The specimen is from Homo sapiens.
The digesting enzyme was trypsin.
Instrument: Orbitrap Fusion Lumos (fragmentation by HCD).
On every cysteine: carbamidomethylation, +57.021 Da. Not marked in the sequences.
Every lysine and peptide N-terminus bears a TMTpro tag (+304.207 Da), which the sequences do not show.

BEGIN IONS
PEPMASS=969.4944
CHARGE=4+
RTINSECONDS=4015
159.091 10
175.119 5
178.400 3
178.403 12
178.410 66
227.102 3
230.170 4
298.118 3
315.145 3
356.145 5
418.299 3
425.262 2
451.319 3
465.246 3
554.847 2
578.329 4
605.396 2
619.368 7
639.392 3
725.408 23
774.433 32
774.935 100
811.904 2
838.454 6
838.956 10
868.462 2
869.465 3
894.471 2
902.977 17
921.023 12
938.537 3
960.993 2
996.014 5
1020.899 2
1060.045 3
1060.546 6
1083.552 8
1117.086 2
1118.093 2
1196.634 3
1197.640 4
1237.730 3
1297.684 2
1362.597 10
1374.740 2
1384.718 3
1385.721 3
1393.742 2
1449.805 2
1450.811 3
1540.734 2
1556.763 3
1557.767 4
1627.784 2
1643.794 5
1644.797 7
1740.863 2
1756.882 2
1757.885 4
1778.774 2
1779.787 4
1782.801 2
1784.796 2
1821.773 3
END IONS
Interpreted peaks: 175.119 = y1, 425.262 = y3, 639.392 = y5, 868.462 = y7, 1083.552 = y9, 1196.634 = y10, 1297.684 = y11, 1384.718 = y12, 1556.763 = y14, 1643.794 = y15, 1756.882 = y16, 418.299 = b1, 554.847 = b4++, 1237.730 = b5, 619.368 = b5++, 1449.805 = b7, 725.408 = b7++, 838.454 = b9++, 902.977 = b10++, 996.014 = b11++, 1060.045 = b12++, 894.471 = b10-NH3++, 356.145 = internal EEP, 159.091 = imm W, 838.956 = b9++ isotope, 869.465 = y7 isotope, 1060.546 = b12++ isotope, 1197.640 = y10 isotope, 1385.721 = y12 isotope, 1450.811 = b7 isotope, 1557.767 = y14 isotope, 1644.797 = y15 isotope, 1757.885 = y16 isotope
Potential peptides:
#1 IKEEEPDPEEWQLSGDSTLNTNDLTHLR: very strong
Formula: C155[13C]14H266N40[15N]4O59; Theoretical neutral mass: 3873.9518 Da; Precursor error: -0.8 ppm; Cleavages seen: 18 of 27; Residues whose order the peaks leave open: K2-E4, P6-D7, P8-E9, G15-D16, N20-T21, N22-D23, L24-T25, H26-L27